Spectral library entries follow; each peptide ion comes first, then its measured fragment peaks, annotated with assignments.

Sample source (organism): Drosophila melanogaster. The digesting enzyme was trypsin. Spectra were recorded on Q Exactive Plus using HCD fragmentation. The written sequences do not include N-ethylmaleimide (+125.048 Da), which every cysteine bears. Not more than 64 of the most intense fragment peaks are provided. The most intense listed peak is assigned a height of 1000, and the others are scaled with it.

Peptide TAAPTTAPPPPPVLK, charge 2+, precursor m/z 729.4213
    101.071	28
    110.072	34
    120.081	54
    126.055	22
    129.102	55 "y1-18"
    130.087	30 "y1-17"
    136.076	30
    145.097	39 "a2"
    147.113	48 "y1"
    167.082	25
    171.113	26 "int PT-28"
    173.092	115 "b2"
    175.119	43
    181.097	28 "int PT-18"
    195.076	37
    199.108	64 "int PT"
    219.113	32
    241.064	33
    244.129	71 "b3"
    244.165	42
    259.074	36
    260.088	24
    264.134	52
    270.145	23 "int APT"
    282.145	112 "int PTT-18"
    300.155	58 "int PTT"
    327.167	52
    343.197	35
    353.182	117
    371.192	131 "int APTT"
    398.203	46
    416.215	26
    422.769	152 "y8(2+)"
    424.219	61 "b5-18"
    436.221	22
    442.229	58 "b5"
    454.230	38
    456.320	25 "y4"
    468.246	22 "int PTTAP"
    507.257	55
    525.267	91 "b6-18"
    543.279	53 "b6"
    553.371	49 "y5"
    578.294	69
    586.320	32 "a7"
    596.305	168 "b7-18"
    607.862	124 "y12(2+)"
    614.316	64 "b7"
    632.412	23
    650.424	372 "y6"
    703.361	22
    716.434	22
    747.477	188 "y7"
    790.381	46
    844.529	1000 "y8"
    873.430	33
    905.426	83
    915.567	136 "y9"
    922.437	23
    954.956	24
    1016.614	85 "y10"
    1117.659	31 "y11"
    1138.546	27
    1214.716	89 "y12"
Posterior probability: 99%

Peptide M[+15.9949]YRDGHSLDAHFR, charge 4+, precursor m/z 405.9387
    115.087	98
    120.081	144 "Imm-F"
    129.102	413
    130.087	87
    136.076	881 "Imm-Y"
    143.081	65
    147.044	86
    147.113	162
    173.129	170
    175.119	304 "y1"
    199.180	77
    201.123	84
    209.104	70
    214.635	176
    226.118	53
    230.127	329 "y3(2+)"
    233.129	57
    248.127	58
    250.082	64
    261.123	62
    265.646	542 "y4(2+)"
    268.093	151
    278.148	181
    286.103	300
    294.181	92
    304.162	68
    322.188	428 "y2"
    324.671	562
    331.208	85
    342.664	123
    347.174	89 "y9(3+)"
    355.162	71
    374.663	120
    383.183	117
    385.436	69
    385.684	115
    385.935	91
    389.940	240 "p-64(4+)"
    390.190	304 "p-64(4+) M+1"
    401.684	87 "p-17(4+)"
    401.936	54 "p-17(4+) M+1"
    423.217	182 "y7(2+)"
    428.262	1000
    437.249	69
    458.236	193
    490.226	72
    494.762	336
    498.187	56
    505.228	60
    505.721	93
    514.233	179
    518.233	76 "b4-64"
    527.330	84
    530.284	65 "y4"
    534.257	75
    537.289	55
    546.234	162 "b9(2+)"
    551.282	59
    551.305	81
    555.289	208
    582.234	110 "b4"
    645.311	171 "y5"
    648.335	587
    661.369	78
Posterior probability: 99%